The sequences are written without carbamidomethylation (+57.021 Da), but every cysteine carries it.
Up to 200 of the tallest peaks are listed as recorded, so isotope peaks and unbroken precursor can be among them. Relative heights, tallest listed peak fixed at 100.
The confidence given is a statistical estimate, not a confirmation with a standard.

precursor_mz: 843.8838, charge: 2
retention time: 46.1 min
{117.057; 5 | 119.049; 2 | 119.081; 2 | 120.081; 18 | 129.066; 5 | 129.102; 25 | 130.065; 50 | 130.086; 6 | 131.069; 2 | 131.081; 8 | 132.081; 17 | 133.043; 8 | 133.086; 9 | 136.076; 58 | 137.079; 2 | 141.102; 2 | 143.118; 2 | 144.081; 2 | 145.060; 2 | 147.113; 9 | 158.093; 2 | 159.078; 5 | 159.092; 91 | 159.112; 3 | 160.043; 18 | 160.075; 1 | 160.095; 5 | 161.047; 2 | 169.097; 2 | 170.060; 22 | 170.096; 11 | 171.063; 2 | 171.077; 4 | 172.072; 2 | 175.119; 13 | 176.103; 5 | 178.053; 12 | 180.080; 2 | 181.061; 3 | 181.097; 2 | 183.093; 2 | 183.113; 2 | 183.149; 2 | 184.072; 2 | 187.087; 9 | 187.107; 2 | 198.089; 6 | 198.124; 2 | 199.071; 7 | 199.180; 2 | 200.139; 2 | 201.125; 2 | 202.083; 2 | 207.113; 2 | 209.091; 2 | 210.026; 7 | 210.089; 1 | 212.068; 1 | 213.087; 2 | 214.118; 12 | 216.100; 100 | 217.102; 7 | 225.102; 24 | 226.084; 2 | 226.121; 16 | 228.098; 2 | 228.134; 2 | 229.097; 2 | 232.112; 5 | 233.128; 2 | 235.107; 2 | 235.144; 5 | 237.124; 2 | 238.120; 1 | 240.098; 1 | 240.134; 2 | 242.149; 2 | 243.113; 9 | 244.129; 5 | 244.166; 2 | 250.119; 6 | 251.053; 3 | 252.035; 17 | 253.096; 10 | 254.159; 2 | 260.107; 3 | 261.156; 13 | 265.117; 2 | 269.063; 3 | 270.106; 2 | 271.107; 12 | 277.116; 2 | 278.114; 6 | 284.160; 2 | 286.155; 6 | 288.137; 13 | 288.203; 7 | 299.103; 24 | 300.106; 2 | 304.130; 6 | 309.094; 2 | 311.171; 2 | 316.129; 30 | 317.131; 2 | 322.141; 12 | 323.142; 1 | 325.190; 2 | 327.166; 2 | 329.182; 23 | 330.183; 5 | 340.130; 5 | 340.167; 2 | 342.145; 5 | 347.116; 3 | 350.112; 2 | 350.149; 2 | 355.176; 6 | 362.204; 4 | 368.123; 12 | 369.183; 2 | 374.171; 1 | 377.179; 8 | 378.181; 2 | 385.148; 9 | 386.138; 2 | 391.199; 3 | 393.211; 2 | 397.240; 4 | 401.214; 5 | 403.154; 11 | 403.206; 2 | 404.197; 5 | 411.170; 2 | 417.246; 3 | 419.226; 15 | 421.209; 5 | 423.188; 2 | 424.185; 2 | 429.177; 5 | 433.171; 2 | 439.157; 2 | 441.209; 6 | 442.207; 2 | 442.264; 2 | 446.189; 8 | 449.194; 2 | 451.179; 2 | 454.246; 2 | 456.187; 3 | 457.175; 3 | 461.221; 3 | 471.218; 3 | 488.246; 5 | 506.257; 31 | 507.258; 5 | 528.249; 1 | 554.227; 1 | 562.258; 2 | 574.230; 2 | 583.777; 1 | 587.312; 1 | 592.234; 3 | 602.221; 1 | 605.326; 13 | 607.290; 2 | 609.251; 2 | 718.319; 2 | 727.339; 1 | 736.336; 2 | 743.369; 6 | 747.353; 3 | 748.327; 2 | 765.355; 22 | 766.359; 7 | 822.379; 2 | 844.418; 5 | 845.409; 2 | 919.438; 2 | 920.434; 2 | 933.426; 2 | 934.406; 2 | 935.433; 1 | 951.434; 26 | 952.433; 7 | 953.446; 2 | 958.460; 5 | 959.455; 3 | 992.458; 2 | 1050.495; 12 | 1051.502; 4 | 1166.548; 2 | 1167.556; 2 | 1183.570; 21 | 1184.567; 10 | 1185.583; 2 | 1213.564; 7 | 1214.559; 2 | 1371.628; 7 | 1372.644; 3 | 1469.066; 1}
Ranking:
  WESAYVWCVSGTNK (99%)
PTMs: only the fixed ones | Theoretical neutral mass: 1685.7508 Da | Precursor error: +1.3 ppm | Bonds covered: 11 of 13 | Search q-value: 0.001 | Precursor neutral mass: 1685.753 Da | Order not fixed by the main ion series: W1-E2, S3-A4
Assignments:
129.10 → y1-H2O
130.09 → y1-NH3
133.04 → imm. C(cam)
136.08 → imm. Y
137.08 → imm. Y iso1
147.11 → y1
159.09 → imm. W
244.13 → y2-NH3
261.16 → y2
288.14 → a2
304.13 → internal SAY-H2O
316.13 → b2
317.13 → b2 iso1
322.14 → internal SAY
323.14 → internal SAY iso1
362.20 → y3
385.15 → b3-H2O
401.21 → y4-H2O
419.23 → y4
421.21 → internal SAYV
446.19 → internal VWC
451.18 → internal ESAY
456.19 → b4-H2O
488.25 → y5-H2O
506.26 → y5
507.26 → y5 iso1
587.31 → y6-H2O
605.33 → y6
607.29 → y10(2+)
609.25 → internal YVWC
718.32 → b6-H2O
736.34 → b6
748.33 → y7-NH3
765.36 → y7
766.36 → y7 iso1
933.43 → y8-H2O
934.41 → y8-NH3
951.43 → y8
952.43 → y8 iso1
1050.50 → y9
1051.50 → y9 iso1
1213.56 → y10
1214.56 → y10 iso1
1371.63 → y12

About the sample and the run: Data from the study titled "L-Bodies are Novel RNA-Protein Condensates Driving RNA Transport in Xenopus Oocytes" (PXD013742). The sample comes from Xenopus laevis. Sample conditions: material: oocyte lysate, cross-linked, size-exclusion void-volume fractions; time: stage II oocyte. Enzyme: trypsin. Which instrument? Q Exactive.